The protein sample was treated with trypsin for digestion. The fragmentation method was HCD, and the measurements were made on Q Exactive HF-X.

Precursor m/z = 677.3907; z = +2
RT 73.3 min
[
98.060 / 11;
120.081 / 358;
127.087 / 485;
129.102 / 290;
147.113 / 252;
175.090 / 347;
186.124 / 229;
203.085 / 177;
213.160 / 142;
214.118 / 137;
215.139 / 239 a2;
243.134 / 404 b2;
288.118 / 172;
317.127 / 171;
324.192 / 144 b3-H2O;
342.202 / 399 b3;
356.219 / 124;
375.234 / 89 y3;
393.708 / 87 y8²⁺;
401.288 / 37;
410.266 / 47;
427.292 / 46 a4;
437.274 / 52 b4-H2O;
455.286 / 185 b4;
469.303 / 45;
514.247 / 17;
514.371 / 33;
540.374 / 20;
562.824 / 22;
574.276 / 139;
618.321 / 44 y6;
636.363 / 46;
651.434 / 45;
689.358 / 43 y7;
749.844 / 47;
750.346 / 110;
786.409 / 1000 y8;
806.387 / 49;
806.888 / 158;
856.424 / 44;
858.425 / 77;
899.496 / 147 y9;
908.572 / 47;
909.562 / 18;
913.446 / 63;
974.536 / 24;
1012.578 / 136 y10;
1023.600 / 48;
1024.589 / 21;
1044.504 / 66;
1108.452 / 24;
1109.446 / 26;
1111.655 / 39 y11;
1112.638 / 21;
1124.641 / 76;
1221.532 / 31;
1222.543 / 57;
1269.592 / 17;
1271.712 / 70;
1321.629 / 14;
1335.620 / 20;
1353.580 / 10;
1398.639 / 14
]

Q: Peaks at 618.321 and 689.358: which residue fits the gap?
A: The separation is 71.037, consistent with alanine (A) at residue mass 71.037.

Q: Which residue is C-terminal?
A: The residue is arginine (R).

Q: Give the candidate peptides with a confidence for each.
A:
1. ELVLLPAGADSLR (prob. 99%)

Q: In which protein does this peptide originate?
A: Enkurin domain-containing protein 1 (Enkd1, Q7TSV9), residues 301 to 313.

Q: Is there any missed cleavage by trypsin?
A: None were missed.

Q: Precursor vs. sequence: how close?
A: Theory gives m/z 677.3905; the error is then +0.4 ppm.